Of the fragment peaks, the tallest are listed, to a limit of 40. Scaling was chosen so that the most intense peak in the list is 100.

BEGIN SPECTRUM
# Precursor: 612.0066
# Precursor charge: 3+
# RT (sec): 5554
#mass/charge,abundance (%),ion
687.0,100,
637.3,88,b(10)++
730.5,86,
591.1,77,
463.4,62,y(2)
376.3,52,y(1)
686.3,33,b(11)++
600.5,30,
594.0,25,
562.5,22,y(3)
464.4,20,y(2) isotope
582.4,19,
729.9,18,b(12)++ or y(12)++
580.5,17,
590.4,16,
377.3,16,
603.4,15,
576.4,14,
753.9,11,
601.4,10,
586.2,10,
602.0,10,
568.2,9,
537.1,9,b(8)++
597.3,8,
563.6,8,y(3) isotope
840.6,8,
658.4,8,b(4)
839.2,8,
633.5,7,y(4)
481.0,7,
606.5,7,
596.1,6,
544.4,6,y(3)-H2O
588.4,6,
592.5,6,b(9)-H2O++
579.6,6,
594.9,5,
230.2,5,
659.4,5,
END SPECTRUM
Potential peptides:
1) (+229.16)-M(+15.99)PAILDGEEAVSK(+229.16) [secure, 99%]
Modifications: a TMT 6/10/11-plex tag on the N-terminus, oxidation on M1 and a TMT 6/10/11-plex tag on K13
Error: +1.1 ppm
Cleavages seen: 6 of 12
Taxon: Homo sapiens
Observed mass: 1832.998 Da
Order not shown by the fragments: M1-I4, L5-E8

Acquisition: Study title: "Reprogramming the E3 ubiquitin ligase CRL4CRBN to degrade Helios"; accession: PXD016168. Origin (species): Homo sapiens. The sample: run type: fraction series; strain: Jurkat; material: cells; health: T-cell acute lymphoblastic leukemia cell line; time: 4 hours; tmt channels: vehicle (DMSO) x3, ALV1 1 µM, ALV2 1 µM; fraction: 18. Peptides were produced with trypsin as the protease. Spectra from Orbitrap Fusion Lumos, fragmentation method CID. Expect fragment mass errors of up to 0.5 m/z.